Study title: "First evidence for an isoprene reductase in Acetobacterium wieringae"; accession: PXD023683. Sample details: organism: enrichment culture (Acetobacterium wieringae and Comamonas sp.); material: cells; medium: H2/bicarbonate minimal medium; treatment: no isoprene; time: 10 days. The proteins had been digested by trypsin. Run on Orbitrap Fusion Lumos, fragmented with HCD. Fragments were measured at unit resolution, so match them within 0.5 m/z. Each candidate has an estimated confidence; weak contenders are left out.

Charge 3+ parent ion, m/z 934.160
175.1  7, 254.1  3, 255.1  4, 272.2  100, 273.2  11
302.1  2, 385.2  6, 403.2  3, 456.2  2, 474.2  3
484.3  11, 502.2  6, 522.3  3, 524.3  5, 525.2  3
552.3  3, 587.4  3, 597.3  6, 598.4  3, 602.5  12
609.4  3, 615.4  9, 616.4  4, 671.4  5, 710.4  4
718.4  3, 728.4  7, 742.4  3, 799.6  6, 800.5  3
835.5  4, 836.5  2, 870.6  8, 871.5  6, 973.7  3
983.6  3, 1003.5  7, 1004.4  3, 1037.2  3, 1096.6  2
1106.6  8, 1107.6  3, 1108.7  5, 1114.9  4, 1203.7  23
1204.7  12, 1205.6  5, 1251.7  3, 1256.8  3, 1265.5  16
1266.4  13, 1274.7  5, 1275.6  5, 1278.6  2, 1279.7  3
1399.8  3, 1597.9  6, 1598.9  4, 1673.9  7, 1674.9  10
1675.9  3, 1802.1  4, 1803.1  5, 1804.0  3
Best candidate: EGDTVLIKPNLAFQAPPESHAVVDPR, probability 99%
Modifications: none
Elemental formula: C125H198N34O39
Calculated mass: 2799.4555 Da
Share of listed intensity explained: 65%
Precursor neutral mass: 2799.458 Da
Peak annotations:
175.1	y1
254.1	y2-H2O
255.1	y2-NH3
272.2	y2
302.1	b3
385.2	b4-H2O
403.2	b4
484.3	b5-H2O
502.2	b5
587.4	a6
597.3	b6-H2O
598.4	b6-H2O isotope
602.5	y11++
615.4	b6
616.4	b6 isotope
728.4	b7
870.6	b25-H2O+++ or b25-NH3+++
1037.2	y19++
1106.6	y10
1107.6	y10 isotope
1108.7	b21++
1203.7	y11
1204.7	y11 isotope
1251.7	b12
1265.5	b24++
1274.7	y12
1275.6	y12 isotope
1597.9	b15
1598.9	b15 isotope